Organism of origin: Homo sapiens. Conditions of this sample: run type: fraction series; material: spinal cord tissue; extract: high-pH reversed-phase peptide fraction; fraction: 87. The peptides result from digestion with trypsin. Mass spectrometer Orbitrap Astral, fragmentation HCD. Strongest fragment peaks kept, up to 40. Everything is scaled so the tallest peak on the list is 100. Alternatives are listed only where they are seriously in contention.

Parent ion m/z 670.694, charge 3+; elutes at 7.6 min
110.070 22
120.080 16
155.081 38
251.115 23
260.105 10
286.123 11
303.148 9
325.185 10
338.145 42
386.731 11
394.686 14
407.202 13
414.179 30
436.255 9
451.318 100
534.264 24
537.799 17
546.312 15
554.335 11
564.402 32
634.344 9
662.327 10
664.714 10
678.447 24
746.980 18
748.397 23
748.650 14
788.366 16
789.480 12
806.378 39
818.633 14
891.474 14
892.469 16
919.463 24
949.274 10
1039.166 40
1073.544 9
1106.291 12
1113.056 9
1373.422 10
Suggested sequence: (+42.01)-AHSPVQSGLPGMQNLK(+304.21), very high
PTMs: acetylation on the N-terminus and a TMTpro tag on K16
Share of listed intensity explained: 70%
Bond coverage: 10 of 15
Taxon: Homo sapiens
Order not shown by the fragments: A1-H2, P4-V5, S7-G8, P10-G11, M12-Q13
Peak assignments: 451.32 [y1] | 338.15 [b3] | 806.38 [b8] | 155.08 [internal PG] | 564.40 [y2] | 414.18 [internal PGMQ] | 919.46 [b9] | 678.45 [y3] | 534.26 [b5] | 251.12 [b2] | 110.07 [imm H] | 537.80 [y7-NH3²⁺] | 788.37 [b8-H2O] | 892.47 [a9+i] | 546.31 [y7²⁺] | 891.47 [a9] | 394.69 [b8-H2O²⁺] | 789.48 [y4-NH3] | 286.12 [internal PGM] | 325.19 [internal PVQ] | 662.33 [b6] | 260.11 [internal MQ] | 1073.54 [b11]